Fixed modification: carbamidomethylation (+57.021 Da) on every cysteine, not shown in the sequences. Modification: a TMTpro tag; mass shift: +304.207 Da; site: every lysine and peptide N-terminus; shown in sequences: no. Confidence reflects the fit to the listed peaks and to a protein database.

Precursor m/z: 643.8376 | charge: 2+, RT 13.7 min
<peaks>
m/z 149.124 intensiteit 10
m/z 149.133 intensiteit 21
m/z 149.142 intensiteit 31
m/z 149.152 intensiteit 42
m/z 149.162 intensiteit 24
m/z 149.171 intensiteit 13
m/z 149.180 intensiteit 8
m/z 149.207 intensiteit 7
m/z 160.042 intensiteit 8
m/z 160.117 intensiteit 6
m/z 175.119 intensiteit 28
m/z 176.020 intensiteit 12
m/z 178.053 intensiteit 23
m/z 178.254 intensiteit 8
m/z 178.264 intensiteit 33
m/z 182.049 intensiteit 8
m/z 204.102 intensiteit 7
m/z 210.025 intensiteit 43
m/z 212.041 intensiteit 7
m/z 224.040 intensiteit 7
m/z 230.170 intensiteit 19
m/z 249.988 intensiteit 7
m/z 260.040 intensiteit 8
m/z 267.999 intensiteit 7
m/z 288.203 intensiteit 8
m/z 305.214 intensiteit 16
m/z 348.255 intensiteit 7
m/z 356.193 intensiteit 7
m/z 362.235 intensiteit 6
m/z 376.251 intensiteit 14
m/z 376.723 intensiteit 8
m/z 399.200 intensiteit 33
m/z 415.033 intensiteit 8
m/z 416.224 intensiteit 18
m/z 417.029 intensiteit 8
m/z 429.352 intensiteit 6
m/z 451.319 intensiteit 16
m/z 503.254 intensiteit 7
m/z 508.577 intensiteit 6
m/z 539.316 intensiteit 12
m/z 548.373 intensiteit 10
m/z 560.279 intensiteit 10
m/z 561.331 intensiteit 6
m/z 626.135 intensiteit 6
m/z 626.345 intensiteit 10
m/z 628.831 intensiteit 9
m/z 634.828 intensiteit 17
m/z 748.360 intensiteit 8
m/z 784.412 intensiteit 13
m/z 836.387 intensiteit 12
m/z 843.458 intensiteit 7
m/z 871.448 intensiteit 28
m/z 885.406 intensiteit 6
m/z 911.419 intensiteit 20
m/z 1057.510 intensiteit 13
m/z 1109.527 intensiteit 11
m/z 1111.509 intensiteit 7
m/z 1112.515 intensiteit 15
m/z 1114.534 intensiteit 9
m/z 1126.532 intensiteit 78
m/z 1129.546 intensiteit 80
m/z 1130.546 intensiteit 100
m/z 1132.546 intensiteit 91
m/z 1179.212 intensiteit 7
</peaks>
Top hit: AYSTGSPGSR
ID confidence: 0.99
Alternative assignments: none in contention
Elemental formula: C48[13C]7H88N14[15N]2O19 | Explained intensity: 21% | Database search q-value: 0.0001 | Protein match: Rho family-interacting cell polarization regulator 1 (Ripor1, Q68FE6) | Location: 162-171 | Organism: Mus musculus
Peak assignments:
<peaks>
m/z 149.124 intensiteit 10 ?
m/z 149.133 intensiteit 21 ?
m/z 149.142 intensiteit 31 ?
m/z 149.152 intensiteit 42 ?
m/z 149.162 intensiteit 24 ?
m/z 149.171 intensiteit 13 ?
m/z 149.180 intensiteit 8 ?
m/z 149.207 intensiteit 7 ?
m/z 160.042 intensiteit 8 ?
m/z 160.117 intensiteit 6 ?
m/z 175.119 intensiteit 28 y1
m/z 176.020 intensiteit 12 ?
m/z 178.053 intensiteit 23 ?
m/z 178.254 intensiteit 8 ?
m/z 178.264 intensiteit 33 ?
m/z 182.049 intensiteit 8 ?
m/z 204.102 intensiteit 7 ?
m/z 210.025 intensiteit 43 ?
m/z 212.041 intensiteit 7 ?
m/z 224.040 intensiteit 7 ?
m/z 230.170 intensiteit 19 ?
m/z 249.988 intensiteit 7 ?
m/z 260.040 intensiteit 8 ?
m/z 267.999 intensiteit 7 ?
m/z 288.203 intensiteit 8 ?
m/z 305.214 intensiteit 16 whole tag
m/z 348.255 intensiteit 7 a1
m/z 356.193 intensiteit 7 ?
m/z 362.235 intensiteit 6 ?
m/z 376.251 intensiteit 14 b1
m/z 376.723 intensiteit 8 ?
m/z 399.200 intensiteit 33 y4-17
m/z 415.033 intensiteit 8 ?
m/z 416.224 intensiteit 18 y4
m/z 417.029 intensiteit 8 ?
m/z 429.352 intensiteit 6 ?
m/z 451.319 intensiteit 16 ?
m/z 503.254 intensiteit 7 y5
m/z 508.577 intensiteit 6 ?
m/z 539.316 intensiteit 12 b2
m/z 548.373 intensiteit 10 ?
m/z 560.279 intensiteit 10 y6
m/z 561.331 intensiteit 6 ?
m/z 626.135 intensiteit 6 ?
m/z 626.345 intensiteit 10 b3
m/z 628.831 intensiteit 9 ?
m/z 634.828 intensiteit 17 precursor-18^2
m/z 748.360 intensiteit 8 y8
m/z 784.412 intensiteit 13 b5
m/z 836.387 intensiteit 12 ?
m/z 843.458 intensiteit 7 ?
m/z 871.448 intensiteit 28 b6
m/z 885.406 intensiteit 6 ?
m/z 911.419 intensiteit 20 y9
m/z 1057.510 intensiteit 13 ?
m/z 1109.527 intensiteit 11 ?
m/z 1111.509 intensiteit 7 ?
m/z 1112.515 intensiteit 15 ?
m/z 1114.534 intensiteit 9 ?
m/z 1126.532 intensiteit 78 ?
m/z 1129.546 intensiteit 80 ?
m/z 1130.546 intensiteit 100 ?
m/z 1132.546 intensiteit 91 ?
m/z 1179.212 intensiteit 7 ?
</peaks>

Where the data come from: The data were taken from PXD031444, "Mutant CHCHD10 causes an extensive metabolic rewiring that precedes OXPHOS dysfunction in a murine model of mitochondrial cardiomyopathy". Biological source: Mus musculus. The peptides result from digestion with trypsin. Setup: Orbitrap Fusion Lumos, HCD.